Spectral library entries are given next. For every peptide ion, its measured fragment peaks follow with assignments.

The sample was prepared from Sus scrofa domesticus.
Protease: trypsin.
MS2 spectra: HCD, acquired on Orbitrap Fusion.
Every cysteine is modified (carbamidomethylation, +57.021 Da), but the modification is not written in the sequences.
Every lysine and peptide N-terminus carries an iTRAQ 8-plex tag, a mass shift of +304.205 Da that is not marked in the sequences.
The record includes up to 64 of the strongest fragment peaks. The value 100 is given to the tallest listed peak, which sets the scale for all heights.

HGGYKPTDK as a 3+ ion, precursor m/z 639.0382
110.071 <18> [H immonium]
139.087 <22>
141.093 <43>
143.101 <38>
145.099 <15>
145.112 <15>
147.110 <39>
149.117 <20>
157.097 <22>
158.081 <18>
159.104 <31>
160.088 <6>
161.111 <16>
163.111 <17>
173.454 <6>
173.473 <6>
188.110 <7>
201.180 <63>
203.184 <100>
205.190 <48>
216.098 <9>
219.191 <40>
221.194 <60>
223.201 <27>
305.207 <39>
376.241 <14>
404.276 <6>
414.271 <13> [a(1)]
442.269 <30> [b(1)]
451.313 <56> [y(1)]
499.287 <8> [b(2)]
516.307 <7>
519.306 <8>
534.315 <17>
548.368 <16>
556.314 <8> [b(3)]
566.339 <10> [y(2)]
576.341 <12> [b(5)++]
605.865 <8>
606.362 <20>
645.418 <10>
667.388 <6> [y(3)]
691.378 <6> [a(4)]
692.404 <6>
710.411 <9>
719.378 <9> [b(4)]
733.405 <9>
736.402 <8>
737.423 <9> [y(8)++]
742.477 <18>
764.441 <37> [y(4)]
805.956 <25>
847.466 <14>
875.998 <6>
906.524 <6>
907.521 <8>
971.544 <11>
972.559 <13>
973.524 <15>
974.565 <10>
1160.604 <8>
1169.644 <6>
1306.696 <13>
1390.706 <7>
Assignment confidence: 0.99

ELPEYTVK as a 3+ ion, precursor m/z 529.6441
110.071 <12>
129.102 <5>
130.087 <3>
136.076 <72> [Y immonium]
139.087 <8>
141.093 <13>
143.101 <11>
145.098 <4>
145.112 <6>
147.110 <15>
149.117 <7>
153.108 <12>
157.097 <5>
158.081 <4>
159.091 <5>
159.104 <7>
160.088 <3>
161.111 <5>
163.111 <4>
173.129 <13>
175.119 <10>
192.102 <3>
199.108 <14> [internal PE-CO]
201.181 <19>
203.184 <27>
205.190 <12>
213.115 <3>
219.191 <16>
221.194 <23>
223.201 <11>
227.103 <27> [internal PE]
230.082 <3>
237.123 <5> [internal YT-CO]
247.108 <5> [internal YT-H2O]
253.079 <6>
265.118 <4> [internal YT]
305.208 <18>
355.173 <3>
390.165 <4> [internal PEY]
406.254 <7> [a(1)]
418.292 <9>
425.251 <3>
433.250 <5>
434.251 <100> [b(1)]
442.276 <6>
450.312 <5>
451.314 <96> [y(1)]
473.201 <6>
519.341 <16> [a(2)]
522.351 <3>
546.335 <5>
547.335 <85> [b(2)]
550.382 <27> [y(2)]
564.409 <3>
644.391 <3> [b(3)]
651.431 <15> [y(3)]
681.313 <7>
705.365 <3>
745.440 <10> [a(4)]
773.431 <46> [b(4)]
814.498 <4> [y(4)]
908.499 <4> [a(5)]
936.497 <6> [b(5)]
1019.532 <5> [b(6)-H2O]
Assignment confidence: 0.99